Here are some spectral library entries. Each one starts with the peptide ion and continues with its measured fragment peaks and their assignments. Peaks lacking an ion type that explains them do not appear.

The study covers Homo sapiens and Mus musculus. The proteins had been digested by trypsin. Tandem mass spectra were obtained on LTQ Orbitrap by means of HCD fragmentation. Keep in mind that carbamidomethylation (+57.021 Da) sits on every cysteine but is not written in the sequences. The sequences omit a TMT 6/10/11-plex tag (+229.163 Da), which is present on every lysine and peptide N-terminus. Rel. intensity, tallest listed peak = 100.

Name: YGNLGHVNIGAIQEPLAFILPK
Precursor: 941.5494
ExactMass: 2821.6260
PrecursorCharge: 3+
MZ: [110.071, 183.149, 211.144, 219.112, 230.170, 242.150, 258.108, 282.181, 332.196, 376.276, 429.249, 436.234, 473.328, 485.769, 533.785, 542.790, 564.297, 586.412, 599.332, 619.330, 627.842, 649.386, 663.361, 677.381, 699.496, 734.402, 843.467, 846.564, 871.461, 970.530, 1084.571, 1127.737, 1325.713, 1326.714]
y: [22, 10, 13, 4, 18, 5, 4, 17, 4, 21, 12, 48, 100, 18, 4, 43, 15, 19, 9, 5, 24, 8, 16, 13, 7, 57, 13, 6, 24, 10, 11, 5, 4, 4]
ion: ["imm H", "int(PL-CO)", "int(PL)", "int(AF)", "tag ion", "int(IQ)", "int(QE)", "int(PLA)", "int(LAF)", "y1", "int(PLAF)", "b6++", "y2", "b7++", "b8-H2O++", "b8++", "b3", "y3", "b9++", "b10-NH3++", "b10++", "a4", "b11++", "b4", "y4", "b5", "a6", "y5", "b6", "b7", "b8", "y8", "b11", "b11 isotope"]
Posterior probability: 99%

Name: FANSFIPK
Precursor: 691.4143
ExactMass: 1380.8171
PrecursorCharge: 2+
MZ: [120.081, 230.170, 349.150, 349.243, 376.275, 377.238, 420.280, 448.275, 473.328, 534.323, 562.318, 586.411, 621.355, 631.338, 649.349, 682.901, 733.479, 768.422, 778.407, 796.417, 820.510, 881.505, 909.501, 1005.591]
y: [7, 75, 4, 13, 16, 21, 5, 14, 100, 4, 16, 8, 10, 5, 33, 4, 3, 28, 9, 54, 3, 9, 25, 4]
ion: ["imm F", "tag ion", "int(NSF)", "a1", "y1", "b1", "a2", "b2", "y2", "a3", "b3", "y3", "a4", "b4-H2O", "b4", "precursor-NH3++", "y4", "a5", "b5-H2O", "b5", "y5", "a6", "b6", "y7"]
Posterior probability: 99%

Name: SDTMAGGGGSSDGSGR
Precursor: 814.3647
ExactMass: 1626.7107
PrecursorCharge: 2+
MZ: [158.092, 175.119, 215.114, 230.170, 232.140, 289.207, 302.145, 317.202, 359.167, 376.194, 432.229, 505.282, 533.277, 636.323, 664.317, 735.354, 792.375, 849.398, 893.369, 906.417, 963.438, 964.405, 1095.444, 1196.493, 1252.528]
y: [19, 22, 12, 70, 6, 7, 6, 10, 8, 100, 49, 11, 27, 13, 27, 17, 11, 9, 10, 7, 7, 10, 7, 22, 7]
ion: ["y1-NH3", "y1", "y2-NH3", "tag ion", "y2", "a1", "y3-NH3", "b1", "y4-NH3", "y4", "b2", "a3", "b3", "a4", "b4", "b5", "b6", "b7", "y11", "b8", "b9", "y12", "y13", "y14", "b12"]
Posterior probability: 99%

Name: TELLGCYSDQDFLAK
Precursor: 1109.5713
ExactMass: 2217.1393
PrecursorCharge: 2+
MZ: [120.081, 136.075, 230.170, 331.217, 376.275, 432.265, 447.311, 460.259, 545.348, 560.395, 573.343, 686.426, 707.463, 743.448, 875.484, 903.475, 950.544, 1152.604, 1268.598, 1511.682]
y: [8, 11, 100, 16, 38, 15, 21, 52, 11, 10, 32, 18, 15, 13, 8, 12, 7, 7, 12, 10]
ion: ["imm F", "imm Y", "tag ion", "b1", "y1", "a2", "y2", "b2", "a3", "y3", "b3", "b4", "y4", "b5", "a6", "b6", "y6", "y8", "b9", "b11"]
Posterior probability: 99%

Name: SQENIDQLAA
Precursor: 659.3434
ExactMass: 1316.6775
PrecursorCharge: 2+
MZ: [157.133, 161.092, 185.128, 226.082, 229.118, 230.170, 244.092, 317.202, 445.260, 546.308, 574.302, 670.335, 671.319, 688.345, 773.434, 801.429, 899.429, 916.456, 1016.519, 1044.514]
y: [4, 5, 5, 5, 5, 24, 14, 8, 24, 6, 35, 3, 5, 100, 11, 20, 4, 68, 9, 27]
ion: ["int(LA-CO)", "y2", "int(LA)", "int(EN-H2O)", "int(ID)", "tag ion", "int(EN)", "b1", "b2", "a3", "b3", "b4-H2O", "b4-NH3", "b4", "a5", "b5", "b6-NH3", "b6", "a7", "b7"]
Posterior probability: 99%